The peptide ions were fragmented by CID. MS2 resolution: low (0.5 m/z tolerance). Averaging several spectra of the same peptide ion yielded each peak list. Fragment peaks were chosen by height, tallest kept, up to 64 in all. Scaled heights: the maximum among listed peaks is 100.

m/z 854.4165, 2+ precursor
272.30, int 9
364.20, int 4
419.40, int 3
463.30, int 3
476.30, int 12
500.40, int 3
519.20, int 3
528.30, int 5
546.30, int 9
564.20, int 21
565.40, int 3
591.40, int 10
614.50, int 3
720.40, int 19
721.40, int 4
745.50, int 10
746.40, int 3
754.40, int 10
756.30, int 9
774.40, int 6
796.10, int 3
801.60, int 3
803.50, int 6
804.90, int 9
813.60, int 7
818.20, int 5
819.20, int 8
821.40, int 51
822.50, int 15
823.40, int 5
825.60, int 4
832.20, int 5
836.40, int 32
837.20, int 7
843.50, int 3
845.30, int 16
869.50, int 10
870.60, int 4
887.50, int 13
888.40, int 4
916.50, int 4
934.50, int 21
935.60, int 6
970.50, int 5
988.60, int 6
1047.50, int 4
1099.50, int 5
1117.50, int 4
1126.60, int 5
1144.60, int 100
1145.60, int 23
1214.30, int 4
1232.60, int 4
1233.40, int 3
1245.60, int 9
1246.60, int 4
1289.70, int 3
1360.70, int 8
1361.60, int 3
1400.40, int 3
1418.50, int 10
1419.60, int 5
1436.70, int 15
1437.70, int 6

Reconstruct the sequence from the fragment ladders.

The neutral mass of the precursor (m/z 854.4165, 2+) is 1706.818 Da.

Stepping through the y ions from the C-terminus, beginning from water plus a proton (19.018):
y2 272.30: +253.28 = maybe P + R; order not shown
y3 419.40: +147.10 = F
y4 476.30: +56.90 = G
y5 591.40: +115.10 = D
y6 720.40: +129.00 = E
y7 821.40: +101.00 = T
y8 934.50: +113.10 = L/I
y9 1047.50: +113.00 = L/I
y10 1144.60: +97.10 = P
y11 1245.60: +101.00 = T
y12 1360.70: +115.10 = D
Subtracting the last y ion from MH+: 347.13 = an unresolved gap

Start at 1.007 (a proton) and follow the b series from the N-terminus:
b 463.30: +462.29 = an unresolved gap
b 564.20: +100.90 = T
b 774.40: +210.20 = maybe L/I + P; order not shown
b 887.50: +113.10 = L/I
b 988.60: +101.10 = T
b 1117.50: +128.90 = E
b 1232.60: +115.10 = D
b 1289.70: +57.10 = G
b 1436.70: +147.00 = F
MH+ less water exceeds the last b ion by 253.12, corresponding to maybe P + R; order not shown

Combined: {347.13}DTPLLTEDGF{253.28}. These steps give only the mass of each gap. Mass does not tell L from I, so L stands for either.

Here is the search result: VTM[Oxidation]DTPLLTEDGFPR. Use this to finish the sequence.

347.13: VTM[Oxidation], 347.151 by calculation
253.28: PR, 253.154 by calculation
Its calculated mass is 1706.819 Da, and the precursor gives 1706.818.

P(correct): 0.99
Fragment matches: y2 at 272.30, y3 at 419.40, b4 at 463.30, y4 at 476.30, b5-H2O at 546.30, b5 at 564.20, y5 at 591.40, y6 at 720.40, y6 M+1 at 721.40, y13-H2O++ at 745.50, y13++ at 754.40, b7-H2O at 756.30, b7 at 774.40, y7-H2O at 803.50, y14++ at 804.90, y7 at 821.40, y7 M+1 at 822.50, precursor-H2O++ at 845.30, b8-H2O at 869.50, b8-H2O M+1 at 870.60, b8 at 887.50, b8 M+1 at 888.40, y8-H2O at 916.50, y8 at 934.50, y8 M+1 at 935.60, b9-H2O at 970.50, b9 at 988.60, y9 at 1047.50, b10-H2O at 1099.50, b10 at 1117.50, y10-H2O at 1126.60, y10 at 1144.60, y10 M+1 at 1145.60, b11 at 1232.60, b11 M+1 at 1233.40, y11 at 1245.60, y11 M+1 at 1246.60, b12 at 1289.70, y12 at 1360.70, y12 M+1 at 1361.60, b13 at 1436.70, b13 M+1 at 1437.70